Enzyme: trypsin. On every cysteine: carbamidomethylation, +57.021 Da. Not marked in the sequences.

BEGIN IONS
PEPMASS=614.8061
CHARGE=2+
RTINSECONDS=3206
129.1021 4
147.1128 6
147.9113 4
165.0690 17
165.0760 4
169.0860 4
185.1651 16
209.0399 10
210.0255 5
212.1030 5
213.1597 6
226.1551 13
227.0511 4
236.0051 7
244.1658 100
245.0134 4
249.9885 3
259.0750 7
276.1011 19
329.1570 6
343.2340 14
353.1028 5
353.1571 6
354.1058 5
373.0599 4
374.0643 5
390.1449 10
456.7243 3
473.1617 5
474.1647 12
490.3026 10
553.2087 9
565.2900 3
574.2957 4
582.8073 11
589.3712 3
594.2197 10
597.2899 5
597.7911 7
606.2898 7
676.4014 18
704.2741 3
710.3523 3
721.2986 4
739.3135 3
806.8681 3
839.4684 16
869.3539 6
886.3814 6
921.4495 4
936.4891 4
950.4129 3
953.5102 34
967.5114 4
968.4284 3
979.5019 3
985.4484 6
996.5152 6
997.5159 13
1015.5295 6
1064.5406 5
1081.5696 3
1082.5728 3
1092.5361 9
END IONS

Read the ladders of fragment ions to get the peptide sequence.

The precursor ion at m/z 614.8061 carries charge 2+, so its neutral mass is 1227.598 Da.

Beginning at water plus a proton (19.018), read the y ions from the C-terminus:
y1 147.1128: +128.0950 = K
y2 244.1658: +97.0530 = P
y3 343.2340: +99.0682 = V
y4 490.3026: +147.0686 = F
y5 589.3712: +99.0686 = V
y6 676.4014: +87.0302 = S
y7 839.4684: +163.0670 = Y
y8 953.5102: +114.0418 = N
y9 1081.5696: +128.0594 = Q
Gap from the last y ion to MH+: 147.04 = M(+15.99)

The b series is read from the N-terminus and starts from a proton (1.007):
b2 276.1011: +275.0938 = a gap, perhaps M(+15.99) + Q
b3 390.1449: +114.0438 = N
b4 553.2087: +163.0638 = Y
b6 739.3135: +186.1048 = a gap, perhaps S + V
b7 886.3814: +147.0679 = F
b8 985.4484: +99.0670 = V
Step from the last b ion to MH+ less water: 225.15 = a gap, perhaps K + P

Spectrum assigned to M(+15.99)QNYSVFVPK (calc. 1227.596 Da).

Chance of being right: 99%
Peak annotations: 244.1658 (y2+), 953.5102 (y8+), 276.1011 (b2+), 676.4014 (y6+), 839.4684 (y7+), 343.2340 (y3+), 226.1551 (y2-H2O+), 582.8073 (precursor-CH4SO++), 490.3026 (y4+), 390.1449 (b3+), 553.2087 (b4+), 259.0750 (b2-NH3+), 606.2898 (precursor-NH3++), 147.1128 (y1+), 985.4484 (b8+), 886.3814 (b7+), 869.3539 (b7-NH3+), 212.1030 (b2-CH4SO+), 1064.5406 (y9-NH3+), 129.1021 (y1-H2O+), 921.4495 (b8-CH4SO+), 936.4891 (y8-NH3+), 721.2986 (b6-H2O+), 968.4284 (b8-NH3+), 589.3712 (y5+), 739.3135 (b6+), 1082.5728 (y9+ iso1), 1081.5696 (y9+)